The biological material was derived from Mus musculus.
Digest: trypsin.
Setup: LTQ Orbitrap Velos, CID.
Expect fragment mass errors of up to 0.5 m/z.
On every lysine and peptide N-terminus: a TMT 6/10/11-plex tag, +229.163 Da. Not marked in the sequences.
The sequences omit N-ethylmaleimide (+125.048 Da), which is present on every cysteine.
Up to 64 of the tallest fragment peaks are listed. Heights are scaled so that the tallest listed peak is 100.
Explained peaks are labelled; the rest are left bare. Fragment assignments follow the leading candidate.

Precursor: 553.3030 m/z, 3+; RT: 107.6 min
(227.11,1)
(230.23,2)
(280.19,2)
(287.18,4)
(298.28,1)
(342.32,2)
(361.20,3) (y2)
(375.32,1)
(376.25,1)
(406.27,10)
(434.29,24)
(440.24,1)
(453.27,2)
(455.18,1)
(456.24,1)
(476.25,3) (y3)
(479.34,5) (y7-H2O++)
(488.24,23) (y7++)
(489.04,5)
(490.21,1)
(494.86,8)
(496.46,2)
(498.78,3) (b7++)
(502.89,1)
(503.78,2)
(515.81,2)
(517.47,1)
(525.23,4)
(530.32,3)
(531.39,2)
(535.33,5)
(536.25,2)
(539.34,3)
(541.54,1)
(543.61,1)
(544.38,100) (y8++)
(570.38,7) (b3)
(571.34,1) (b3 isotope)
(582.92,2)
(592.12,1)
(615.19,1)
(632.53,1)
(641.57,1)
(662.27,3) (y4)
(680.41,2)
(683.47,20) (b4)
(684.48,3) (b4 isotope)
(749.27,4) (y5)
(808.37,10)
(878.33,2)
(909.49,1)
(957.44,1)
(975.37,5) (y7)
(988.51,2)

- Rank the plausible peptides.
  ILNLPESWDWR
How sure: confident, 99%

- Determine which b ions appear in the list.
  b3, b4 and b7.

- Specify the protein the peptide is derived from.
  Dipeptidyl peptidase 1 (Ctsc, P97821), residues 227 to 237.

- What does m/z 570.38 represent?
  The ion b3 accounts for m/z 570.38: the first 3 residues (ILN), charge 1+.